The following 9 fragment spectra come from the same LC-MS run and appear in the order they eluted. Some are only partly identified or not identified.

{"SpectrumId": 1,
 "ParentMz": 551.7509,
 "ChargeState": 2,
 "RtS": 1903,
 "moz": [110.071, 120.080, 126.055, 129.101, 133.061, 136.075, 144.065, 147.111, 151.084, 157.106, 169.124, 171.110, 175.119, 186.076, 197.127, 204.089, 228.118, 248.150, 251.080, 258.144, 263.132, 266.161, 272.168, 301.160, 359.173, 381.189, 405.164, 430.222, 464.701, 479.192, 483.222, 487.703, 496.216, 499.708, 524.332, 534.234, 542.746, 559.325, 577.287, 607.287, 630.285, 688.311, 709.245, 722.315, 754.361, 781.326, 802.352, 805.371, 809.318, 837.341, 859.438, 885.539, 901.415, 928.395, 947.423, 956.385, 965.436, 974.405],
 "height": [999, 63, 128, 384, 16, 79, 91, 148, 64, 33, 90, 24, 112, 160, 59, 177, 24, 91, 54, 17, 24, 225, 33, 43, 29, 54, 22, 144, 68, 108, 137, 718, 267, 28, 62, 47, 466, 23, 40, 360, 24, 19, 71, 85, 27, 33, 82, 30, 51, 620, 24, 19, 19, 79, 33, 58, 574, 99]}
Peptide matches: none found

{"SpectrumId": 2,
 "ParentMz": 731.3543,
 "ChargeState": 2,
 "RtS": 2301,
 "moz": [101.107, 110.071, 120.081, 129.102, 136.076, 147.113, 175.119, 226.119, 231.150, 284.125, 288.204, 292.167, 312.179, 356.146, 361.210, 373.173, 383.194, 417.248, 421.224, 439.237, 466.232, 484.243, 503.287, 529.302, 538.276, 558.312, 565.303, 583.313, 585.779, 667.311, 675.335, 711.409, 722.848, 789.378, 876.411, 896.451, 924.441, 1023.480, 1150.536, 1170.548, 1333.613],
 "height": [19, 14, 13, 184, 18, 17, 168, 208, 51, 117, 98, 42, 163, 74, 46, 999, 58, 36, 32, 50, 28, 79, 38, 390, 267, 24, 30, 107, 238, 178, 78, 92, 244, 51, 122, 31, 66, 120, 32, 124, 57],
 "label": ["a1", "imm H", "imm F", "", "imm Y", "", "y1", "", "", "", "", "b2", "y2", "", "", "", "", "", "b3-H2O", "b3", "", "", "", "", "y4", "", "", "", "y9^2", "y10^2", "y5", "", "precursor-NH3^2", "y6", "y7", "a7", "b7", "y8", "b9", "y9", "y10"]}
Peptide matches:
* KYFFSNHPEHR, probability 99%
Mods: none
Bond coverage: 9 of 10
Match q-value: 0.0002
Source protein: GLOBIN domain-containing protein (HPBE_LOCUS15075, A0A183G1J6)
Protein positions: 52-62
Specificity: one end was not made by the enzyme

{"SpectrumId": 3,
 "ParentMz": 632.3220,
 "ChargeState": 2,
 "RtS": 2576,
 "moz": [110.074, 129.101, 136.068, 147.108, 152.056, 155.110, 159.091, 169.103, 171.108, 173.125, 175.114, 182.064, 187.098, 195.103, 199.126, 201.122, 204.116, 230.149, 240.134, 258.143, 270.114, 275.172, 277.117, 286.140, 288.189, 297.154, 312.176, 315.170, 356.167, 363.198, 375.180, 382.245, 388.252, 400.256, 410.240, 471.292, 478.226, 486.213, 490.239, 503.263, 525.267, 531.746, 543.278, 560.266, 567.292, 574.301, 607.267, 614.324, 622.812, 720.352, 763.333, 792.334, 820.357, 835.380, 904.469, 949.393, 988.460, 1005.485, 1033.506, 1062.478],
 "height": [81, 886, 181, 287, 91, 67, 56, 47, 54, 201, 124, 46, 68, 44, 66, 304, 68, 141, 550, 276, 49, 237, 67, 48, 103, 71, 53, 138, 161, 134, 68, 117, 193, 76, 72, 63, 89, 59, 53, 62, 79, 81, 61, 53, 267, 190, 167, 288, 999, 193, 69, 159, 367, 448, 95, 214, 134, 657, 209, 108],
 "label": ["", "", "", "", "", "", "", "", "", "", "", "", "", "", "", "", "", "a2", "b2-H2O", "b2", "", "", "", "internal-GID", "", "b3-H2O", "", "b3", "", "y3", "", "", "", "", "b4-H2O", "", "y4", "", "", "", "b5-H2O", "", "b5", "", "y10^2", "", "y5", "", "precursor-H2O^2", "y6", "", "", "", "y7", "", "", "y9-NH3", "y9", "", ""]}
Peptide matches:
* EKGIDLEDTSR at M+1, probability 90%
Mods: none
Bond coverage: 8 of 10
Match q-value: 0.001
Source protein: DNA-directed RNA polymerase (HPBE_LOCUS15579, A0A183G2N6)
Protein positions: 87-97

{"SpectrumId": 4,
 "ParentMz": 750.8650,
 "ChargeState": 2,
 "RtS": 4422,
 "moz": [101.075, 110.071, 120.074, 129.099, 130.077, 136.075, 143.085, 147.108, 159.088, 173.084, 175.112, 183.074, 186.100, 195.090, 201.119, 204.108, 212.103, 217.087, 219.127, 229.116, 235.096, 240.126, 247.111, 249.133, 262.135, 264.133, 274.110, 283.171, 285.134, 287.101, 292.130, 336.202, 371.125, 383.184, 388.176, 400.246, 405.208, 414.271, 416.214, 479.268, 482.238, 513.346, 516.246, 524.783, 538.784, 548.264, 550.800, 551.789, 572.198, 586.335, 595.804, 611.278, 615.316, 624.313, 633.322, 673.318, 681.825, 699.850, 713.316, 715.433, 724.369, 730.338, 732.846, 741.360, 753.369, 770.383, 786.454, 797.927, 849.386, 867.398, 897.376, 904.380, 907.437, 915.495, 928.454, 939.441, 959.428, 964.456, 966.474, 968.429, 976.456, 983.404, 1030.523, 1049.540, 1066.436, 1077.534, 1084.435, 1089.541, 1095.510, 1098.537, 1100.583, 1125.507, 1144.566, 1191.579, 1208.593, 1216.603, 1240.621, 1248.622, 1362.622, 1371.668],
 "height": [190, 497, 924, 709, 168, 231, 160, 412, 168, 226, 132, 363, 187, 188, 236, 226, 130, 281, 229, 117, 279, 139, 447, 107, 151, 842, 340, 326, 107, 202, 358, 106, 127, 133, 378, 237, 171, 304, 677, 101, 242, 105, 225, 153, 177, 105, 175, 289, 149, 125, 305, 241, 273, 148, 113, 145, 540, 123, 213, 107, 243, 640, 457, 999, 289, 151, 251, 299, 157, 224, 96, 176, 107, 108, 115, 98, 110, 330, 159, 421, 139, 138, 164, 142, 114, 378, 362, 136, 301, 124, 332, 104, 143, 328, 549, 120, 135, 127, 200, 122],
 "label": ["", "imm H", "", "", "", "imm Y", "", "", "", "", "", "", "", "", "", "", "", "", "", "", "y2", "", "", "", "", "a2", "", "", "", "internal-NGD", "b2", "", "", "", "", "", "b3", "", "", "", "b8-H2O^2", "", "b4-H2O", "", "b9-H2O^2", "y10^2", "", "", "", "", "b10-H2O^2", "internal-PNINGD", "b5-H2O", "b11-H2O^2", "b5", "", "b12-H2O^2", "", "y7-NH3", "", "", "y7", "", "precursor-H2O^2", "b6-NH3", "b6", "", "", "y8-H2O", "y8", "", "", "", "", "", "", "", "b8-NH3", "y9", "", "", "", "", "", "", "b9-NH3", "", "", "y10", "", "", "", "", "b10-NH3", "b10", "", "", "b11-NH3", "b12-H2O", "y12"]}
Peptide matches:
* QYLEVHPNINGDT at M+1, probability 99%
Mods: none
Bond coverage: 8 of 12
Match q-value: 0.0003
Source protein: DB domain-containing protein (HPBE_LOCUS22293, A0A183GI53)
Protein positions: 174-186

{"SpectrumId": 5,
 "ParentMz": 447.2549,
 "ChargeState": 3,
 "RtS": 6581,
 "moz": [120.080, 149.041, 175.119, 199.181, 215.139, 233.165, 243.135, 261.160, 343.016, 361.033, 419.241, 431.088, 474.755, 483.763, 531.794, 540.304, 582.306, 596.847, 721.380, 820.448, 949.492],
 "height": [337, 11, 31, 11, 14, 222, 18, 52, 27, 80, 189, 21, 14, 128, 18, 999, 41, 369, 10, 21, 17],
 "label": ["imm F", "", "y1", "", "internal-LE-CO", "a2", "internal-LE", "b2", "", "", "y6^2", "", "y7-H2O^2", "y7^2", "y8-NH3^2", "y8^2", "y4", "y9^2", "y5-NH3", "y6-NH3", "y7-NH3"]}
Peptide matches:
* FLLEVRPYFR, probability 99%
Mods: none
Bond coverage: 6 of 9
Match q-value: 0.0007
Source protein: GST N-terminal domain-containing protein (HPBE_LOCUS19798, A0A183GCB3)
Protein positions: 103-112
Specificity: one end was not made by the enzyme

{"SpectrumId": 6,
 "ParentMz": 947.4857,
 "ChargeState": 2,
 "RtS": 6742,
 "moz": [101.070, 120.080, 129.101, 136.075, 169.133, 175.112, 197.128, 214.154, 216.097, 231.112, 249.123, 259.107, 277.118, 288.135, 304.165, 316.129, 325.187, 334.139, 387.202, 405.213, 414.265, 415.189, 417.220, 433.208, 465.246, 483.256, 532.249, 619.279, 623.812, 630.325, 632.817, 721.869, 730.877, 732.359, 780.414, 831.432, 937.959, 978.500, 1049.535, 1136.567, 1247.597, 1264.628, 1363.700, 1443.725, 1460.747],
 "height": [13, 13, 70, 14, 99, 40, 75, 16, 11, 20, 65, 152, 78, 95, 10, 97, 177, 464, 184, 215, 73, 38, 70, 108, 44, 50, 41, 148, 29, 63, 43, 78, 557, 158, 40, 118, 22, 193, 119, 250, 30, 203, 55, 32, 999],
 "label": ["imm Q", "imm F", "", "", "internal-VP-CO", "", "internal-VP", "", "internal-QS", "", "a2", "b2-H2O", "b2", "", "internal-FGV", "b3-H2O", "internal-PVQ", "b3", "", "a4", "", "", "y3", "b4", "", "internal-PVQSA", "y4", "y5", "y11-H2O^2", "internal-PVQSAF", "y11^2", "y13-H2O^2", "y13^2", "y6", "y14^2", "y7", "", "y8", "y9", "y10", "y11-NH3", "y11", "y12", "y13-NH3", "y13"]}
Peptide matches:
* EFGVPVQSAFVLSDQNR at M+1, probability 90%
Mods: none
Bond coverage: 13 of 16
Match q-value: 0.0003
Source protein: EF-hand domain-containing protein (HPBE_LOCUS6979, A0A3P7XAC0)
Protein positions: 99-115

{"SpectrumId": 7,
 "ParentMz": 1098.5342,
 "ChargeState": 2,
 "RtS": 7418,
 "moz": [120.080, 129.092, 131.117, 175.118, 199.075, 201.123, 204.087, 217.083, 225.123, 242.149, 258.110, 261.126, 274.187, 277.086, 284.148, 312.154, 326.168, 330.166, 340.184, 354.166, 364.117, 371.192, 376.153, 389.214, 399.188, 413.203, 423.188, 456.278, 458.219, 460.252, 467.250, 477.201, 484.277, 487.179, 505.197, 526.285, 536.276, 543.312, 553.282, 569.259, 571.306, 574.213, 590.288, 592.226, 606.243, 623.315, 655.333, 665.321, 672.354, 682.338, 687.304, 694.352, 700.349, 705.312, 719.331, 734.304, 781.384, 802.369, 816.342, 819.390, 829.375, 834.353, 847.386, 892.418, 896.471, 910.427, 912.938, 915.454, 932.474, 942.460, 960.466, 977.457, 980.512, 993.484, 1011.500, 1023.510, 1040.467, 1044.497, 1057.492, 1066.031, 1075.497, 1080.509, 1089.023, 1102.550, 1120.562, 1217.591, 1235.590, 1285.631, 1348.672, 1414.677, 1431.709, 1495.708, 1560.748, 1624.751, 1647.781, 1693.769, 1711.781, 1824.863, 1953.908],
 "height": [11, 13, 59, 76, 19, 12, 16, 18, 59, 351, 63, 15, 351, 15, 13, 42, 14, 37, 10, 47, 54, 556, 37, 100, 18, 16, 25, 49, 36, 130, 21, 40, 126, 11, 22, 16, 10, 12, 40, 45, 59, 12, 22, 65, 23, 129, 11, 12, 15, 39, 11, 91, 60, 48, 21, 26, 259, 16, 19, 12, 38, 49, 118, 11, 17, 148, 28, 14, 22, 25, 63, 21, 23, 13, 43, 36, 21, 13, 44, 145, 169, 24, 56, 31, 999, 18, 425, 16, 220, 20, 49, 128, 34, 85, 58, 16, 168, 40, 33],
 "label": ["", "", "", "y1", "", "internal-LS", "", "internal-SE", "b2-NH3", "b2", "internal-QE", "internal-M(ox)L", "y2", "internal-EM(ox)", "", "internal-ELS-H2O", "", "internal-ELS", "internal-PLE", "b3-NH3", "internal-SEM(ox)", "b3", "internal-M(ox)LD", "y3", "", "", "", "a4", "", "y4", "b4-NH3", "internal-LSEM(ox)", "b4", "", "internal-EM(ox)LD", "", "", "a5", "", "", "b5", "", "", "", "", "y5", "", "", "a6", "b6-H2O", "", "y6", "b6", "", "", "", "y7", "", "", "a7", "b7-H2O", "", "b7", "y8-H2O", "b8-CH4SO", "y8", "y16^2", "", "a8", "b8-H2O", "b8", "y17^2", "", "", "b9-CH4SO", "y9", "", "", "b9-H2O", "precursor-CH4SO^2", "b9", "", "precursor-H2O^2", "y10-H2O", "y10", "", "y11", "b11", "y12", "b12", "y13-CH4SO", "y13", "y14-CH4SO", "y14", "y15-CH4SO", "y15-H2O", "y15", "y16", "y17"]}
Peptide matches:
* LQELSEM(ox)LDPLESAYADVR at M+1, probability 99%
Mods: oxidation on M7
Bond coverage: 17 of 18
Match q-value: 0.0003
Source protein: KASH domain-containing protein (HPBE_LOCUS4197, A0A3P8AH06)
Protein positions: 379-397

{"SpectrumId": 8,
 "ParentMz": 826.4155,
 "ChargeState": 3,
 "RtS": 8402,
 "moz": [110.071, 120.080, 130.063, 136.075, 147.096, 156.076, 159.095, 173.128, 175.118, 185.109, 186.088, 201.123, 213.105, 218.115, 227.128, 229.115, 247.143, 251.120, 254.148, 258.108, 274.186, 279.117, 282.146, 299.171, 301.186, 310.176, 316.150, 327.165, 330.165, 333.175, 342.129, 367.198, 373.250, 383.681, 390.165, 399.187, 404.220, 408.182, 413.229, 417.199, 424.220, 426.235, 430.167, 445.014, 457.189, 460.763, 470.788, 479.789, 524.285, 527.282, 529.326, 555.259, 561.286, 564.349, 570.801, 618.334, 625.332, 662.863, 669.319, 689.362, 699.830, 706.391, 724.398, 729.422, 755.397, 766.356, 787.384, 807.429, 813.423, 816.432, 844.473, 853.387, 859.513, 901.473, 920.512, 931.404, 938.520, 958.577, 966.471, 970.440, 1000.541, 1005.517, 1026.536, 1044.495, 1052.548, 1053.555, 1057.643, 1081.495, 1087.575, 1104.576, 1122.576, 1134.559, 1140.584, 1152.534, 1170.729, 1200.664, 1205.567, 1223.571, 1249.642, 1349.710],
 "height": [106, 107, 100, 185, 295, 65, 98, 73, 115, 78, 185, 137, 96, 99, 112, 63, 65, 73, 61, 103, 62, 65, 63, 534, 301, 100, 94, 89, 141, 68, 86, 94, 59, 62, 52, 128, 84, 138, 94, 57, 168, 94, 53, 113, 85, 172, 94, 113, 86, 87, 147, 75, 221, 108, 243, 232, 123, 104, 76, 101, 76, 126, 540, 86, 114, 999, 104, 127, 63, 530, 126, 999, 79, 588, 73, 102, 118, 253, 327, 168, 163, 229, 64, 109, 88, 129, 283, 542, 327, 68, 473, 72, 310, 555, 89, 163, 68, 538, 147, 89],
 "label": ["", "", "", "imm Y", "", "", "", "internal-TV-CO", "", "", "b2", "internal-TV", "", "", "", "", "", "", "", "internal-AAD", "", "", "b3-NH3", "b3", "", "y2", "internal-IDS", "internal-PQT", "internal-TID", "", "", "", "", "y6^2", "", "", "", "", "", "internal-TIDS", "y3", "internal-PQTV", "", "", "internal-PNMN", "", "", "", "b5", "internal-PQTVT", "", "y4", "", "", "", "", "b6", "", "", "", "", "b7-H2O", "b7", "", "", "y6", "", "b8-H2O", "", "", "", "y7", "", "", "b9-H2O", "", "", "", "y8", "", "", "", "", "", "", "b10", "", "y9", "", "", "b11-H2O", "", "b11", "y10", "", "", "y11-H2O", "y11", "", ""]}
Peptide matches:
* QGIPQTVTIDSIAADLSPNMNYK at M+1, probability 95%
Mods: none
Bond coverage: 16 of 22
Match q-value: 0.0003
Source protein: TEP1-F (HPBE_LOCUS11387, A0A3P7YK03)
Protein positions: 111-133

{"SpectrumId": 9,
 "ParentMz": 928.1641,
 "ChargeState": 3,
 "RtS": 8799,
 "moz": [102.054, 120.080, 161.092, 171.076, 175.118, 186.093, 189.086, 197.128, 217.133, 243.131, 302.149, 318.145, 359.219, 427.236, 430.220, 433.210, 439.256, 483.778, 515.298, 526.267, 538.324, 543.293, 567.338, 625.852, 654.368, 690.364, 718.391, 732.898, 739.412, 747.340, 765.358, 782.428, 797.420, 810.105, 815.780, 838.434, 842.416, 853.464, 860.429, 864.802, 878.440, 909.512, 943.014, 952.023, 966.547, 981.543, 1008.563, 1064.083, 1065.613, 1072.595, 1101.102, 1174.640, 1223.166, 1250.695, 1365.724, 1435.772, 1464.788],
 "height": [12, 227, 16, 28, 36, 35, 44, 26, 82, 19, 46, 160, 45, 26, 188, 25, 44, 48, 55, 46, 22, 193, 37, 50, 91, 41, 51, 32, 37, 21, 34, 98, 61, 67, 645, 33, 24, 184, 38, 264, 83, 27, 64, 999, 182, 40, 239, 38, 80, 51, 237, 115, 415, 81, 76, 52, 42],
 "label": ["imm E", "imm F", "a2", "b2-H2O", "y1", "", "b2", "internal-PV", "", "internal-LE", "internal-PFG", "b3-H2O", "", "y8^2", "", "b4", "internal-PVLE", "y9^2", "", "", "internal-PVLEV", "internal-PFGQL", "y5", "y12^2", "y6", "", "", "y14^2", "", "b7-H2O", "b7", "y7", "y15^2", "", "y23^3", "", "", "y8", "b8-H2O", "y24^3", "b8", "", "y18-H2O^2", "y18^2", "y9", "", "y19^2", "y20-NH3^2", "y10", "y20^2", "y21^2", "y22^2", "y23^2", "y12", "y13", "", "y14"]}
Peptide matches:
* STFPFGQLPVLEVDGQVLAQSHAIAR at M+2, probability 99%
Mods: none
Bond coverage: 18 of 25
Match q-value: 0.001
Source protein: glutathione transferase (HPBE_LOCUS24665, A0A183GPP6)
Protein positions: 44-69

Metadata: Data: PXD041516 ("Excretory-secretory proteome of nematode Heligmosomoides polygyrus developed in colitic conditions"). The material is from Heligmosomoides polygyrus bakeri. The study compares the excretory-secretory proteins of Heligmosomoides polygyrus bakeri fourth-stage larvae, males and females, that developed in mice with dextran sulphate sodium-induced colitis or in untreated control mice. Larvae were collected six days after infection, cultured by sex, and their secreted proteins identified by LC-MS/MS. Sample conditions: material: excretory-secretory products; time: L4 stage (6 days post infection). Digestion enzyme: trypsin. The mass spectrometer used for acquisition was LTQ Orbitrap Elite.